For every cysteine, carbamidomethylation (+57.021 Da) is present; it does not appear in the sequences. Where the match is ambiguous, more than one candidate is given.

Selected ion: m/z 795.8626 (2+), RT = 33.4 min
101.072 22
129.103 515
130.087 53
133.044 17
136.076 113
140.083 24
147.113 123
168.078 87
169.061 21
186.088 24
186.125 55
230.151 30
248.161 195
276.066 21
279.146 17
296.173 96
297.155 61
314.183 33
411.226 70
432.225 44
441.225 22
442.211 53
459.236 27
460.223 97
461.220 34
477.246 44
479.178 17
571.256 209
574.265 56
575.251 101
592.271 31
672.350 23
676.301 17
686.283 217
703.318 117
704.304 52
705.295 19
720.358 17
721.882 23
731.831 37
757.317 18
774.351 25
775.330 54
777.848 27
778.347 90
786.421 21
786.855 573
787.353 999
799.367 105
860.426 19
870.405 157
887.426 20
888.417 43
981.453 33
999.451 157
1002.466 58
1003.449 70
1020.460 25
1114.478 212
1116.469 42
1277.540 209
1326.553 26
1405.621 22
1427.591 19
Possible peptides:
1. QGKYDEAIDCYTK	99%
Modified residues: only the fixed ones
Molecular formula: C68H103N17O25S
Monoisotopic mass: 1589.7032 Da
Mass error: +4.7 ppm
Intensity explained: 88%
Bonds covered: 12 of 12
Protein match: RNA polymerase II-associated protein 3 (RPAP3, Q9H6T3)
Location: 146-158
Protein's organism: Homo sapiens
Stretches of unproven order: none
What each peak is:
ion	m/z
a1	101.072
y1-H2O	129.103
y1-NH3	130.087
immonium C(cam)	133.044
immonium Y	136.076
y1	147.113
b2-H2O	168.078
b2-NH3	169.061
b2	186.088
internal-GK	186.125
y2-H2O	230.151
y2	248.161
internal-DC	276.066
b3-H2O	296.173
b3-NH3	297.155
b3	314.183
y3	411.226
b4-H2O	459.236
b4-NH3	460.223
b4	477.246
internal-YDEA	479.178
y4	571.256
b5-H2O	574.265
b5-NH3	575.251
b5	592.271
y5	686.283
y11 2+	703.318
y12 2+	731.831
b7-H2O	774.351
b7-NH3	775.330
precursor-H2O 2+	786.855
precursor-NH3 2+	787.353
y6	799.367
y7	870.405
b8-H2O	887.426
b8-NH3	888.417
y8	999.451
b9-NH3	1003.449
b9	1020.460
y9	1114.478
y10	1277.540
b12-NH3	1427.591

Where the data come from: Source organism: Homo sapiens. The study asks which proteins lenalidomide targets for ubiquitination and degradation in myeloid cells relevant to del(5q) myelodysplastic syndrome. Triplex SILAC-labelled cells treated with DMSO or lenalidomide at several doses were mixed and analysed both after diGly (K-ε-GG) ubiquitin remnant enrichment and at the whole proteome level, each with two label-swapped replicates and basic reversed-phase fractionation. Experimental condition: extract: whole proteome; method: triplex SILAC (light/medium/heavy), basic reversed-phase fractionation, Q Exactive; silac mix: light DMSO, medium lenalidomide 1 uM, heavy lenalidomide 10 uM; fraction: 13. Peptides were produced with trypsin as the protease. The method of fragmentation was HCD.